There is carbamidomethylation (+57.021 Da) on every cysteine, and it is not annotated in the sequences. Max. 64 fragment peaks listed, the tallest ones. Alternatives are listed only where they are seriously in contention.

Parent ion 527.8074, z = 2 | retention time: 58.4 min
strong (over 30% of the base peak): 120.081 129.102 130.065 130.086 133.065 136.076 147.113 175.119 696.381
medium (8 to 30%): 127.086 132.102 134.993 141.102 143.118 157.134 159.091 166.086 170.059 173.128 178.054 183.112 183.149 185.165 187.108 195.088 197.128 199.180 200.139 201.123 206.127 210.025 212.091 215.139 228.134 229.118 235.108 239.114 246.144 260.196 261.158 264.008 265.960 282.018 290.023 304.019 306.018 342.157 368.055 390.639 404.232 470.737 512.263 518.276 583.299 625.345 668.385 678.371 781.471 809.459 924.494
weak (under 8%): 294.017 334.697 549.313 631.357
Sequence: FGHLGLAINL
Confidence in the match: confident
Mods: none
Elemental formula: C50H79N13O12
Calculated mass: 1053.5971 Da
Error: +3.0 ppm
Share of listed intensity explained: 30%
Backbone bonds with an ion: 6 of 9
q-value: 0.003
Protein: Probable ATP-dependent RNA helicase DDX6 (DDX6, P26196)
Assigned peaks: {"120.08": "Imm-F", "132.10": "y1", "228.13": "y2-H2O", "229.12": "y2-NH3", "246.14": "y2", "342.16": "b3", "512.26": "b5", "625.35": "b6", "668.39": "a7", "678.37": "b7-H2O", "696.38": "b7", "781.47": "a8", "809.46": "b8"}

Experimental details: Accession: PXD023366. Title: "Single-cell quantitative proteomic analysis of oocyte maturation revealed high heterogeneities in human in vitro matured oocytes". Source organism: Homo sapiens. Sample details: material: oocyte (single cell); time: germinal vesicle stage; treatment: none (immature). For digestion, trypsin was used. Peptides were fragmented with HCD and the spectra were recorded on Q Exactive HF.